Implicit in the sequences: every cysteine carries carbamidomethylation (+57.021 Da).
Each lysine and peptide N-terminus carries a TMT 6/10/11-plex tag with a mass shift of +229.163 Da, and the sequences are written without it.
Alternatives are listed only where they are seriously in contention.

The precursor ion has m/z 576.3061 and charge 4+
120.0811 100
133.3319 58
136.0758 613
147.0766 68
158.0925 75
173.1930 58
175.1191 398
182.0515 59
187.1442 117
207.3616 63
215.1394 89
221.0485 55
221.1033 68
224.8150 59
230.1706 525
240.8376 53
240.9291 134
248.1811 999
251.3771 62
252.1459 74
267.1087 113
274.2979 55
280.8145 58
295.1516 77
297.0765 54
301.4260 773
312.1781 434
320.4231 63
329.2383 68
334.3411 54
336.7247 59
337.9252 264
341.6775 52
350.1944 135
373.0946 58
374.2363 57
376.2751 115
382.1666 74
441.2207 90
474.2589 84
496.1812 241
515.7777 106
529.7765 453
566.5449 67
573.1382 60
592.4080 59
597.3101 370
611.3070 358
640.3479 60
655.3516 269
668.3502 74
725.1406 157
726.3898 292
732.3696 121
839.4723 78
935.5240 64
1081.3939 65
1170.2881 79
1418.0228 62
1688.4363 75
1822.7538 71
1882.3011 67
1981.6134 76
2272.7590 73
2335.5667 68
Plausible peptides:
  VSREDNQYLELATLEHR, firm
Formula: C96[13C]4H161N28[15N]O33 | Monoisotopic mass: 2301.1916 Da | Precursor error: +1.6 ppm | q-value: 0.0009 | Species: Mus musculus | Residues whose order the peaks leave open: S2-Q7, L9-E10, T13-L14
Explained peaks: 136.0758: imm Y; 158.0925: y1-NH3; 175.1191: y1; 230.1706: whole tag; 295.1516: y2-NH3; 312.1781: y2; 329.2383: b1; 441.2207: y3; 529.7765: b7^2; 611.3070: b8^2; 655.3516: y5; 726.3898: y6; 732.3696: b10^2; 839.4723: y7

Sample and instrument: The sample analysed here came from Mus musculus. Sample details: run type: fraction series; material: hippocampus; time: 12 months of age; extract: RIPA-insoluble fraction (8 M urea, 2% SDS); tmt mix: wild type and N40K transgenic; fraction: 34. Digestion protease: trypsin. Instrument: Q Exactive HF (fragmentation by HCD).